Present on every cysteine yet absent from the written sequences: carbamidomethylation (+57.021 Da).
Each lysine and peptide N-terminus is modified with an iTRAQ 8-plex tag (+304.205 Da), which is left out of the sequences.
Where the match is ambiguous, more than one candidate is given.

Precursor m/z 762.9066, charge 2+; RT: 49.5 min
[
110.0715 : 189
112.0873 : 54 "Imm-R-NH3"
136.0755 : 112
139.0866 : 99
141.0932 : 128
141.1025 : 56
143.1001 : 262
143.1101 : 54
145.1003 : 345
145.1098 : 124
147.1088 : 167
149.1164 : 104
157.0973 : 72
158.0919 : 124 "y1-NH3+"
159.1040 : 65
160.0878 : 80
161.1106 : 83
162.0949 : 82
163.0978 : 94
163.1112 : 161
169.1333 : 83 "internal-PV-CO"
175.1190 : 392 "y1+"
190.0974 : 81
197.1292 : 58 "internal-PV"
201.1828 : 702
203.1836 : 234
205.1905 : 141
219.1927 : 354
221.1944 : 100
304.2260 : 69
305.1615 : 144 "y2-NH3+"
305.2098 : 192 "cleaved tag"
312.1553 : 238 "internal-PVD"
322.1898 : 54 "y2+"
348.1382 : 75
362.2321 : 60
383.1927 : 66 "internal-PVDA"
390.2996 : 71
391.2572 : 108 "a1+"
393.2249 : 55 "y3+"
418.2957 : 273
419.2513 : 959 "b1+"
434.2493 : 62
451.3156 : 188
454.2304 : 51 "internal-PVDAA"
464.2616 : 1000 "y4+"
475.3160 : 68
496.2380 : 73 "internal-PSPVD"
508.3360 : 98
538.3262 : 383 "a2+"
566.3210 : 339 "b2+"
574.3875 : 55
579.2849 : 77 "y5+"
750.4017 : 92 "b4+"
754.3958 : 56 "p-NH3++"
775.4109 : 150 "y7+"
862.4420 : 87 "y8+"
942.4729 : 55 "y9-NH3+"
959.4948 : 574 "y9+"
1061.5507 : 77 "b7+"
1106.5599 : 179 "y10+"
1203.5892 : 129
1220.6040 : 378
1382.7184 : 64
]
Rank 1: NFPSPVDAAFR
Confidence: 99%
Competing matches: none
Calculated monoisotopic mass: 1523.8039 Da | Precursor error: -3.5 ppm | Matched intensity: 51% | Bonds covered: 9 of 10 | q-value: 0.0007 | Protein match: Hemopexin (HPX, P02790) | Residues: 92-102 | Organism: Homo sapiens

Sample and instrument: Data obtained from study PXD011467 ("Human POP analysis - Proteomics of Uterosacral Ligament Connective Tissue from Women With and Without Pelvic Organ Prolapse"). The sample was taken from Homo sapiens. The sample: material: uterosacral ligament connective tissue. Digestion protease: trypsin. Data were collected on Q Exactive.